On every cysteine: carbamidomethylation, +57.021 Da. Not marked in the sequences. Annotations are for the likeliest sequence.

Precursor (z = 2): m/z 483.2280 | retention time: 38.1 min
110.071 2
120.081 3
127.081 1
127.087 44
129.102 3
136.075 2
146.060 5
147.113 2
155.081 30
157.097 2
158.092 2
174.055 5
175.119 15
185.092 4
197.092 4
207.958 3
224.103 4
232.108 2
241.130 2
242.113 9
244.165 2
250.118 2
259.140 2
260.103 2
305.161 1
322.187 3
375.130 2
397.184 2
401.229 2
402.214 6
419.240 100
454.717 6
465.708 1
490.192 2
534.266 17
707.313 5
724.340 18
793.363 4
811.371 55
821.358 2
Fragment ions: y1 (175.119); y2 (322.187); y3 (419.240); y4 (534.266); y5 (724.340); y6 (811.371); y7(2+) (454.717); b2 (155.081); b3 (242.113); y1-NH3 (158.092); y2-NH3 (305.161); y3-H2O (401.229); y3-NH3 (402.214); y5-NH3 (707.313); y6-H2O (793.363); y6-H2O(2+) (397.184); b3-H2O (224.103); a2 (127.087); int(PS-CO) (157.097); int(PS) (185.092); int(PSW(+3.99)D) (490.192); F immonium (120.081)
Rank 1: GPSW(+3.99)DPFR [0.90]
Elemental formula: C44H60N12O13 | Calculated monoisotopic mass: 964.4403 Da | Error: +1.2 ppm | Backbone bonds with an ion: 7 of 7 | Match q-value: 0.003 | Precursor neutral mass: 964.441 Da

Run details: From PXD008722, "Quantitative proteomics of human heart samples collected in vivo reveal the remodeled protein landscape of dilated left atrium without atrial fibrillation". This sample is of Homo sapiens origin. enzyme=trypsin. For these measurements the instrument was Q Exactive and fragmentation was done by HCD.